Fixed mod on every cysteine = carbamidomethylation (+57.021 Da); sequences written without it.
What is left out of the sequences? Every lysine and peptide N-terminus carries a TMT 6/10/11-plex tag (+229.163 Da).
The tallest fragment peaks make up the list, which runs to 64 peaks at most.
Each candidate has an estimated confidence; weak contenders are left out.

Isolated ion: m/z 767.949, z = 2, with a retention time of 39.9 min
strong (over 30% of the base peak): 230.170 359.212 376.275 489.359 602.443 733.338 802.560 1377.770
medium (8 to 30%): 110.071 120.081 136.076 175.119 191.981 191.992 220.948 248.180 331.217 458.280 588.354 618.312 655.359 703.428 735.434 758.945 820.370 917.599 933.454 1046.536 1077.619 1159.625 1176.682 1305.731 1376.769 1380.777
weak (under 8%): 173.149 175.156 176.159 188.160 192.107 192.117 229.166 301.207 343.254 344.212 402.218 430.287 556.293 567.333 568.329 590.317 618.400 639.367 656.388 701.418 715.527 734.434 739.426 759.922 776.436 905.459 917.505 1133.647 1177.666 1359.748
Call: EVCN[Deamidated]SILIK, 0.99
Mods: deamidation on N4 | Intensity explained: 61% | Backbone bonds with an ion: 8 of 8 | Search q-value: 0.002 | Protein: Enolase (eno, A0A6P1ZJP1) | Location: 329-337 | Species: Oceanidesulfovibrio marinus | Residues whose order the peaks leave open: none
Annotation:
mz,ion
376.275,y(1)
489.359,y(2)
602.443,y(3)
715.527,y(4)
802.560,y(5)
1077.619,y(7)
1176.682,y(8)
359.212,b(1)
458.280,b(2)
618.312,b(3)
733.338,b(4)
820.370,b(5)
933.454,b(6)
1046.536,b(7)
1159.625,b(8)
331.217,a(1)
430.287,a(2)
590.317,a(3)
905.459,a(6)
758.945,parent-H2O++
230.170,intact tag

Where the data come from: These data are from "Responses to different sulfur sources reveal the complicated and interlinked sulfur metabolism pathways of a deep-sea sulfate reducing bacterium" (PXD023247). Sample organism: Oceanidesulfovibrio marinus. Conditions of this sample: run type: fraction series; strain: CS1; material: cells. Cleavage enzyme: trypsin. Acquired on Q Exactive Plus with HCD.